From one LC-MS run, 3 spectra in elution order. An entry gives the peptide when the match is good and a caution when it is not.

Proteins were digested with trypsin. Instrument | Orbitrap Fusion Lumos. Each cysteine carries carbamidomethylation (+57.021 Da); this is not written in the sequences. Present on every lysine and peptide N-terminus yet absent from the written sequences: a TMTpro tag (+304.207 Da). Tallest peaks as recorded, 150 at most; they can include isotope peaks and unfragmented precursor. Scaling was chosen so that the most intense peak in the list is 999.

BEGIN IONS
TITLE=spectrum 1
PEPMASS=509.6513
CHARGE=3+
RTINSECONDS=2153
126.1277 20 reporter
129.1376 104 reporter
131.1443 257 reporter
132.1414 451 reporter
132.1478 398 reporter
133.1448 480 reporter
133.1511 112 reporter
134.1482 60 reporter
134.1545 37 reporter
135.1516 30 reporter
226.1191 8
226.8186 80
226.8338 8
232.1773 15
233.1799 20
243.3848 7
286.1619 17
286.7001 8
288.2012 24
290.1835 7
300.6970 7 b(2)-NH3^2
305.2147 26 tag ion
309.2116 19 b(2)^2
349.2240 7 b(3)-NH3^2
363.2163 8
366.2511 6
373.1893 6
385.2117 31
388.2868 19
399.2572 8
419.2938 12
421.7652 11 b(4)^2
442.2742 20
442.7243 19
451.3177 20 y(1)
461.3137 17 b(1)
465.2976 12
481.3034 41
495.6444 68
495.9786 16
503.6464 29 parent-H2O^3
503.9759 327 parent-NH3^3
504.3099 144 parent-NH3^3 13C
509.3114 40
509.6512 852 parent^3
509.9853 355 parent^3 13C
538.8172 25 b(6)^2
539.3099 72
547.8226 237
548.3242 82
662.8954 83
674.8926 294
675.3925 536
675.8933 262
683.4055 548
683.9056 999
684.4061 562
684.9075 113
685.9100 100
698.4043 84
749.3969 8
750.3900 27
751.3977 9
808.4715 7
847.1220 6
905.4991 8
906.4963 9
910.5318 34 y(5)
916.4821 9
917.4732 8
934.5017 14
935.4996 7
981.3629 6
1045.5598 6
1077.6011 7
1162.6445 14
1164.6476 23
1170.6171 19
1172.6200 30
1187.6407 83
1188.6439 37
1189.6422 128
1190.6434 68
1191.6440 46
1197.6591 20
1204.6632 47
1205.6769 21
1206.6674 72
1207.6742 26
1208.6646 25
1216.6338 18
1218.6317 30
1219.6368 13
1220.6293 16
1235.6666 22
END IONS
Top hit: RRPQFSK
ID confidence: toss-up

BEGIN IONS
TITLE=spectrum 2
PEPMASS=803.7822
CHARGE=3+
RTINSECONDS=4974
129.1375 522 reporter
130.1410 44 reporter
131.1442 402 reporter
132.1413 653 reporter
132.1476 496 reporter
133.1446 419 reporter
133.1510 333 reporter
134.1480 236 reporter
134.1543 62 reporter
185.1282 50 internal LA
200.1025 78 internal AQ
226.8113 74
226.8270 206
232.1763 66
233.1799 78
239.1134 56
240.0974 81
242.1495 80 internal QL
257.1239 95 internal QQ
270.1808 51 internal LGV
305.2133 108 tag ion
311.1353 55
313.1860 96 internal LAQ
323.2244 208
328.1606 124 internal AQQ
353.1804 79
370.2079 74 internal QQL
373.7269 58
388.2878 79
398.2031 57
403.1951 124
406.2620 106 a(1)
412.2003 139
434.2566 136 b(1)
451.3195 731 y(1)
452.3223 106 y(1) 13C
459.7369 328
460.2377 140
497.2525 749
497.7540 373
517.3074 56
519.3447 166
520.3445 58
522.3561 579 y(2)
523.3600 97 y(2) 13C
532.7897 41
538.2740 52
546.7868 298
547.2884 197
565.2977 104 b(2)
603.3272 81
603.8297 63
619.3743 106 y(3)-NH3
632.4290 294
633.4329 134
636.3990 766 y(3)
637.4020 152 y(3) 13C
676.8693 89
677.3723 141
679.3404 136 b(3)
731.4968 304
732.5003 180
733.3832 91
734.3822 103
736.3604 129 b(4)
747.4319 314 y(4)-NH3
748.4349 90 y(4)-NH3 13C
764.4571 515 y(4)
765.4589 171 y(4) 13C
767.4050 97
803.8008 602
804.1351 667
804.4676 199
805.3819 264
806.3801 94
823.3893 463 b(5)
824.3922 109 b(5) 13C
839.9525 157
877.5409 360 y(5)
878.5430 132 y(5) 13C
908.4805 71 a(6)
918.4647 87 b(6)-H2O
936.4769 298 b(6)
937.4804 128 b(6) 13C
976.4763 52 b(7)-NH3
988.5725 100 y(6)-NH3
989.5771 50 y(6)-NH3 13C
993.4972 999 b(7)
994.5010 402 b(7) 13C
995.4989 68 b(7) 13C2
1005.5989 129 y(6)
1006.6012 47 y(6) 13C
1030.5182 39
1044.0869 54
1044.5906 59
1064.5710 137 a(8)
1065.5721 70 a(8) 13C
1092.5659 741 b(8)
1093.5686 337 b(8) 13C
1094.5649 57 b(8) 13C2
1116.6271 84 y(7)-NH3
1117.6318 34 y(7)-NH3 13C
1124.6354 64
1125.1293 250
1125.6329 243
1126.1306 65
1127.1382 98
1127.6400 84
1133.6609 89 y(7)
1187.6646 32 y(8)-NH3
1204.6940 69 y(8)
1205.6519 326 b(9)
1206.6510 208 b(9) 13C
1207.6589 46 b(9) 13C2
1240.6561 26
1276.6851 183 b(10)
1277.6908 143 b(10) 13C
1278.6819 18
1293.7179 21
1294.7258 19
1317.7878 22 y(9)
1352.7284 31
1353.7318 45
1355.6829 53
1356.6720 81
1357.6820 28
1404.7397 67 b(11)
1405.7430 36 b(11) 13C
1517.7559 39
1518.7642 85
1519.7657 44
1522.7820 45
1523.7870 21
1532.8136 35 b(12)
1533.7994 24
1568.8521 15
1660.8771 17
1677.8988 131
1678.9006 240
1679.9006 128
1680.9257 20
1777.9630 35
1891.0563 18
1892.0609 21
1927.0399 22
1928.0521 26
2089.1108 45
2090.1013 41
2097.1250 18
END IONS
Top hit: EMNGSLGVLAQQLQNAK
ID confidence: near certain
Explained intensity: 60%; Order not fixed by the main ion series: none

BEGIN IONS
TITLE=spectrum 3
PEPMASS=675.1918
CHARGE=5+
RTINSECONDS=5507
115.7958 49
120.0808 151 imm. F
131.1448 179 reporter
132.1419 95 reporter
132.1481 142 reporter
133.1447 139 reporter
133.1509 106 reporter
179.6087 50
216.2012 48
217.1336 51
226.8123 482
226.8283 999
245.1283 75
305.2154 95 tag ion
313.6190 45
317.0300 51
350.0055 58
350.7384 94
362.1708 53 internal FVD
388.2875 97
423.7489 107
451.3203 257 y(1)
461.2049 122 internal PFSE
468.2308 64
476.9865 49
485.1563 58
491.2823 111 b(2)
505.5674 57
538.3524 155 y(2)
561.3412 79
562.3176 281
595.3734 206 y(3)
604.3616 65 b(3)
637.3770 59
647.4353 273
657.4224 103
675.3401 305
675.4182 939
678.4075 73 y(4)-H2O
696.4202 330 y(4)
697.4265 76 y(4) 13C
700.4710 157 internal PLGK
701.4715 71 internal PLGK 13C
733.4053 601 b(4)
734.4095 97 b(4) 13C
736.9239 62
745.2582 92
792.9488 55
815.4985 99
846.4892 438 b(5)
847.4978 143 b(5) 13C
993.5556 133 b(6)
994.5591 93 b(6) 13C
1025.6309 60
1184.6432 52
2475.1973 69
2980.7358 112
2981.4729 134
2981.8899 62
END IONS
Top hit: ADLEIFVDPLGKPLPFSEVTGSK
ID confidence: very likely
Explained intensity: 44%; Order not fixed by the main ion series: A1-D2, V7-V19